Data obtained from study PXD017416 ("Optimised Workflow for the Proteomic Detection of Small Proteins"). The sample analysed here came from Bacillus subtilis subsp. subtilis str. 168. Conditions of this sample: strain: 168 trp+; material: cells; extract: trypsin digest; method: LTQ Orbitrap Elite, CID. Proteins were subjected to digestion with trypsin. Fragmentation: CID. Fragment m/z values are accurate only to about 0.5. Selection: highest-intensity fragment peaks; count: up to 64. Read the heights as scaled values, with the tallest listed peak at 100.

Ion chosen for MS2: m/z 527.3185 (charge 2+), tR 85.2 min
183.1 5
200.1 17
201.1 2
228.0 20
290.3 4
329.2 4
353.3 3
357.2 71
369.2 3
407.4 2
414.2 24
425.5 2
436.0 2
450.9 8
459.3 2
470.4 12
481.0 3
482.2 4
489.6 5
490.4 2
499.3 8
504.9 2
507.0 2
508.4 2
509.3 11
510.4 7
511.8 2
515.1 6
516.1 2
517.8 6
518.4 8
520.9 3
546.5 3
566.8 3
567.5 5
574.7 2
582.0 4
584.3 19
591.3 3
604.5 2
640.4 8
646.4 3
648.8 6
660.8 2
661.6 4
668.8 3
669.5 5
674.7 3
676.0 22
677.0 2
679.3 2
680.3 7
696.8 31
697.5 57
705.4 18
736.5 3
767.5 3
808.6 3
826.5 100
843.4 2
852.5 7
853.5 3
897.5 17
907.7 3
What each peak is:
200.1 a2
228.0 b2
329.2 a3
357.2 y3 or b3
414.2 b4
470.4 y4
499.3 a5
509.3 b5-H2O or y5-H2O
584.3 b6
640.4 y6
679.3 b7-H2O
697.5 y7
808.6 y8-H2O
826.5 y8
897.5 y9
907.7 b9
First choice: [+57.0215]-VAEGLGLPIK [0.85]
Monoisotopic mass: 1052.6230 Da
Precursor error: -0.5 ppm
Cleavages seen: 6 of 9
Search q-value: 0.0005
Taxon: Bacillus subtilis
Observed mass: 1052.622 Da